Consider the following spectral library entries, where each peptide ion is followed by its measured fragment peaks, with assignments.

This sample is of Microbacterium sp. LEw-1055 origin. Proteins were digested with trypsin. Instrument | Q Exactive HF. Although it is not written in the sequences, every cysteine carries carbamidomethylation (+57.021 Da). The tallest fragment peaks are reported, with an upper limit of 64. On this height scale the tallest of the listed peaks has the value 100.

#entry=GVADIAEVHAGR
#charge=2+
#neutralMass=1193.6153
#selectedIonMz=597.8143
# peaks
967.496 / 9 [y9];
852.464 / 10 [y8];
739.387 / 45 [y7];
539.306 / 32 [y5];
440.237 / 14 [y4];
343.160 / 9 [b4];
303.176 / 8 [y3];
302.480 / 8;
232.140 / 11 [y2];
228.134 / 11 [b3];
212.881 / 10;
187.070 / 8 [AD internal];
175.119 / 13 [y1];
157.097 / 57 [b2];
132.503 / 7;
130.067 / 10;
129.102 / 100 [a2];
110.072 / 10 [immonium H];
86.097 / 37 [immonium L/I]
Reliability: 0.99